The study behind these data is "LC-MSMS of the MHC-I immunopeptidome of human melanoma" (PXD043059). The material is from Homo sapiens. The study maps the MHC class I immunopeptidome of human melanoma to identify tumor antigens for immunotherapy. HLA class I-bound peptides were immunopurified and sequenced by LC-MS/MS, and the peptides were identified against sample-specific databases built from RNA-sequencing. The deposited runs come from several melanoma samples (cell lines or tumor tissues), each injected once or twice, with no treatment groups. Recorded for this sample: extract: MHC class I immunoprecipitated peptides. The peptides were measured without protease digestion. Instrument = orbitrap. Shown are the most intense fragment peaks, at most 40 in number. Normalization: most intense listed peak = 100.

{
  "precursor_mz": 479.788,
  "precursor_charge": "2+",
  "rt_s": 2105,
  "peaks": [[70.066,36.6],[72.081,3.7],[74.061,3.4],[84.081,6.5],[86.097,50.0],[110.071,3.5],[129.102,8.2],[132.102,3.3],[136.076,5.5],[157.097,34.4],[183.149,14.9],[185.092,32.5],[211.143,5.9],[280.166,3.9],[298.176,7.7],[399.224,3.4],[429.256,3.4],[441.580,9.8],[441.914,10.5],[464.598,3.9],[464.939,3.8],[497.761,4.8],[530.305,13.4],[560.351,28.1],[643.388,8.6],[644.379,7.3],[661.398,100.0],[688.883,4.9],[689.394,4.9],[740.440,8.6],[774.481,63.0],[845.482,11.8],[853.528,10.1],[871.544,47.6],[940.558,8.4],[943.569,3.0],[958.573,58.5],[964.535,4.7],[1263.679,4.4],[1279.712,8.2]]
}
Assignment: SPITGRSKL
Confidence in the match: confident, 99%
Chemical formula: C41H75N13O13; Calculated mass: 957.5607 Da; Intensity explained: 72%; Bond coverage: 4 of 8; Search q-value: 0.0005; Species: Homo sapiens; Neutral mass: 957.561 Da; Order not shown by the fragments: S1-P2, G5-K8
Annotation:
imm(P) 70.066
imm(T) 74.061
imm(K-NH3) 84.081
imm(L/I) 86.097
y1 132.102
a2 157.097
internal PI-CO 183.149
b2 185.092
internal PI 211.143
b3-H2O 280.166
b3 298.176
b4 399.224
internal GRSK 429.256
y5 560.351
y6-H2O 643.388
y6 661.398
y7 774.481
y8-H2O 853.528
parent 958.573